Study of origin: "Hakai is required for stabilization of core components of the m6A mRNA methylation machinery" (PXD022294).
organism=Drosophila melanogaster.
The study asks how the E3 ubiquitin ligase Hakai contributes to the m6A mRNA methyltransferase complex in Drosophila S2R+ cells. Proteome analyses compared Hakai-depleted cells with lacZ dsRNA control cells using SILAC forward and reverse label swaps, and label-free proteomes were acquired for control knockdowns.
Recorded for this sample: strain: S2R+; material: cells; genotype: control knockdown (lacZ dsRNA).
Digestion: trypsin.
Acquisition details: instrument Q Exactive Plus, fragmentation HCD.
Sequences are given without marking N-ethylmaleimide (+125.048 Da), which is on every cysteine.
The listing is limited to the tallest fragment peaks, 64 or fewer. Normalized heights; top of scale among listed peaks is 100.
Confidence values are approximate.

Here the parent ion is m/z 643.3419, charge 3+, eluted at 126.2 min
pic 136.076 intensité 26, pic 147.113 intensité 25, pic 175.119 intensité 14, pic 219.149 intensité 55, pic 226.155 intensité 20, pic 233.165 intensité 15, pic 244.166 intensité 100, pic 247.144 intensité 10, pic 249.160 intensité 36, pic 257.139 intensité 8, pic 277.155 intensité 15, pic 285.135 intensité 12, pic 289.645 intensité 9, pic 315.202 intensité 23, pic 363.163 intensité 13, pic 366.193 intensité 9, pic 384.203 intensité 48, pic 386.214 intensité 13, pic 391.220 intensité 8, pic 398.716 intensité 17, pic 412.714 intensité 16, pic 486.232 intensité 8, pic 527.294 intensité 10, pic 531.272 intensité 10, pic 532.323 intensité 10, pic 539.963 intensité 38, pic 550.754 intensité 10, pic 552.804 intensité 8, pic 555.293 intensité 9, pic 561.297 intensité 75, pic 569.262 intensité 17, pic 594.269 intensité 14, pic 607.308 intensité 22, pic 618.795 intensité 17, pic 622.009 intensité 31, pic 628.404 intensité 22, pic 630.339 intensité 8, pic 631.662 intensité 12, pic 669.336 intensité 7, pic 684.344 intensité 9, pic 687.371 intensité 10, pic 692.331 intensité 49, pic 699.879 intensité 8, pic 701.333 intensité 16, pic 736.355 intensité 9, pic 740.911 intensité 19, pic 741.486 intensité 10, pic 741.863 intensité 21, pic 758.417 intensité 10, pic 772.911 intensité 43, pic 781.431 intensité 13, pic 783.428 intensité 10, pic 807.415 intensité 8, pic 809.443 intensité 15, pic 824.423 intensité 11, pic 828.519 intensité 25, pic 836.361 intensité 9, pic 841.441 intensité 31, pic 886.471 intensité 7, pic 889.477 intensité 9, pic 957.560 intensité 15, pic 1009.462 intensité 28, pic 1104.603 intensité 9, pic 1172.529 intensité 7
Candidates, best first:
- FVHFVGHM[Oxidation]ESITVLAPK, 99%
Error: +0.7 ppm | Cleavages seen: 13 of 16 | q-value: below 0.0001 | From protein: Adipocyte plasma membrane-associated protein Hemomucin (Hmu, Q9VB46) | Residues: 340-356 | Precursor neutral mass: 1927.004 Da | Residues whose order the peaks leave open: F1-V2, G6-H7, V13-L14
Fragment annotation:
pic 136.076 intensité 26 unknown, pic 147.113 intensité 25 y1, pic 175.119 intensité 14 unknown, pic 219.149 intensité 55 a2, pic 226.155 intensité 20 y2-H2O, pic 233.165 intensité 15 unknown, pic 244.166 intensité 100 y2, pic 247.144 intensité 10 b2, pic 249.160 intensité 36 unknown, pic 257.139 intensité 8 internal-HF-CO, pic 277.155 intensité 15 unknown, pic 285.135 intensité 12 internal-HF, pic 289.645 intensité 9 unknown, pic 315.202 intensité 23 y3, pic 363.163 intensité 13 unknown, pic 366.193 intensité 9 b3-H2O, pic 384.203 intensité 48 b3, pic 386.214 intensité 13 unknown, pic 391.220 intensité 8 unknown, pic 398.716 intensité 17 unknown, pic 412.714 intensité 16 b7++, pic 486.232 intensité 8 b8++, pic 527.294 intensité 10 unknown, pic 531.272 intensité 10 b4, pic 532.323 intensité 10 unknown, pic 539.963 intensité 38 unknown, pic 550.754 intensité 10 b9++, pic 552.804 intensité 8 y10++, pic 555.293 intensité 9 unknown, pic 561.297 intensité 75 y15+++, pic 569.262 intensité 17 unknown, pic 594.269 intensité 14 b10++, pic 607.308 intensité 22 unknown, pic 618.795 intensité 17 unknown, pic 622.009 intensité 31 precursor-CH4SO+++, pic 628.404 intensité 22 y6, pic 630.339 intensité 8 b5, pic 631.662 intensité 12 unknown, pic 669.336 intensité 7 unknown, pic 684.344 intensité 9 unknown, pic 687.371 intensité 10 unknown, pic 692.331 intensité 49 b12-H2O++, pic 699.879 intensité 8 unknown, pic 701.333 intensité 16 b12++, pic 736.355 intensité 9 unknown, pic 740.911 intensité 19 y14-CH4SO++, pic 741.486 intensité 10 y7, pic 741.863 intensité 21 b13-H2O++, pic 758.417 intensité 10 unknown, pic 772.911 intensité 43 y14++, pic 781.431 intensité 13 unknown, pic 783.428 intensité 10 unknown, pic 807.415 intensité 8 b14++, pic 809.443 intensité 15 y15-CH4SO++, pic 824.423 intensité 11 b7, pic 828.519 intensité 25 y8, pic 836.361 intensité 9 unknown, pic 841.441 intensité 31 y15++, pic 886.471 intensité 7 unknown, pic 889.477 intensité 9 unknown, pic 957.560 intensité 15 y9, pic 1009.462 intensité 28 unknown, pic 1104.603 intensité 9 y10, pic 1172.529 intensité 7 unknown